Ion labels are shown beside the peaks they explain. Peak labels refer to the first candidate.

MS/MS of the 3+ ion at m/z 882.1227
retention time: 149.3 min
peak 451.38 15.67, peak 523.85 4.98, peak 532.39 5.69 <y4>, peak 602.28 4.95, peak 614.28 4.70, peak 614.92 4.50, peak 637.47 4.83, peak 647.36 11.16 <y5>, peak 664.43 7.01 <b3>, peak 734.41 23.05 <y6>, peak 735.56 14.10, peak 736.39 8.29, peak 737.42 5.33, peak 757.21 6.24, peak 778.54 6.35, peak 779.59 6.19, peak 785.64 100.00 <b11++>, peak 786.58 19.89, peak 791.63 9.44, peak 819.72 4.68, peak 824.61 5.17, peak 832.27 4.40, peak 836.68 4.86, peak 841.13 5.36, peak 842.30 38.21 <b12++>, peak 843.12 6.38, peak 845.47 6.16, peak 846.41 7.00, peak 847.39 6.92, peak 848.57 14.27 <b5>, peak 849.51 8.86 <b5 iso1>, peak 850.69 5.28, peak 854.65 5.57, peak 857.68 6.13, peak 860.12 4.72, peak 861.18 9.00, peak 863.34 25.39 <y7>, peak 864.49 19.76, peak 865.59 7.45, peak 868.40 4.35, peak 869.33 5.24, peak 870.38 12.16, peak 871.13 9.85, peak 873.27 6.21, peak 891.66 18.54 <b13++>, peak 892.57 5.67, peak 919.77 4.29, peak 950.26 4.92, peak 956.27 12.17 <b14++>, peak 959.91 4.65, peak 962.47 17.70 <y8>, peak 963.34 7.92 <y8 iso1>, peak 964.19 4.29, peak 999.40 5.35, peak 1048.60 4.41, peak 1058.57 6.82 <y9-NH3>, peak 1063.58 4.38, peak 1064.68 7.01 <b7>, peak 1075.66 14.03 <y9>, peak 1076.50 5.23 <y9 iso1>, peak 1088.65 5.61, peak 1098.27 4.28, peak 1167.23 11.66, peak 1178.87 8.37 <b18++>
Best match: [TMTpro]-FLVALSEYDQVLVESDNENR, probability 0.99
PTMs: a TMTpro tag on the N-terminus | Elemental formula: C110[13C]7H183N27[15N]2O40 | Monoisotopic mass: 2643.3353 Da | Mass error: +4.2 ppm | Neutral mass: 2643.346 Da | Peptide ends: one end was not made by the enzyme

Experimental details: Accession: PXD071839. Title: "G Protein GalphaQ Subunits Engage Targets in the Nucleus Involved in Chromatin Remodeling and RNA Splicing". This sample is of Homo sapiens origin. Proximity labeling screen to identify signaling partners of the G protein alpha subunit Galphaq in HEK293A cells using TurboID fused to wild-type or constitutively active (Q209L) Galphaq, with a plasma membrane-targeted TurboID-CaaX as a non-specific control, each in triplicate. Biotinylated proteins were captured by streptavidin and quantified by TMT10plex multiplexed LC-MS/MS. Sample details: strain: HEK293A; material: cells; extract: streptavidin pulldown of biotinylated proteins; multiplexed conditions: Galphaq(Q209L)-TurboID, Galphaq(wild type)-TurboID, TurboID-CaaX control. Peptides were produced with trypsin as the protease. Instrument and fragmentation method: Orbitrap Fusion, CID. The fragment scans are low resolution (about ±0.5 m/z).